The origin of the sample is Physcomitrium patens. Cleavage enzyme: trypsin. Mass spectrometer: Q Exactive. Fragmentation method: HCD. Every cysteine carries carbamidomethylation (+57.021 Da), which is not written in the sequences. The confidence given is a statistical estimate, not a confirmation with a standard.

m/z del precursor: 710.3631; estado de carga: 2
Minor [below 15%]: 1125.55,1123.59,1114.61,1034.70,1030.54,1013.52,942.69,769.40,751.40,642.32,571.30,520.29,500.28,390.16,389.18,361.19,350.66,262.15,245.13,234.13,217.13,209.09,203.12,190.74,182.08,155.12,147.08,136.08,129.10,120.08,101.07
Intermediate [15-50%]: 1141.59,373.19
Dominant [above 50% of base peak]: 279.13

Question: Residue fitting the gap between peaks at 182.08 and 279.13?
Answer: It works out to 97.05, which fits proline (P) (residue mass 97.05).

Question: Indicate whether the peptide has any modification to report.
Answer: No, none.

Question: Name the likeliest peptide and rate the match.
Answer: KEEIAPTPFQPY
Confidence: confident, 99%

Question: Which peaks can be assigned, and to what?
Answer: 279.13 = y2, 373.19 = int(PFQ), 1141.59 = b10, 571.30 = b5, 182.08 = y1, 769.40 = b7, 1013.52 = b9, 136.08 = Y immonium, 389.18 = y3-18, 101.07 = Q immonium, 217.13 = int(PF-28), 245.13 = int(PF), 120.08 = F immonium, 1123.59 = b10-18, 500.28 = b4, 751.40 = b7-18, 390.16 = y3-17

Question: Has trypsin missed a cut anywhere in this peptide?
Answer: 1, after K1.

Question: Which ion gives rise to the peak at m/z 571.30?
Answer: The ion at m/z 571.30 is b5, corresponding to the first 5 residues (KEEIA), charge 1+.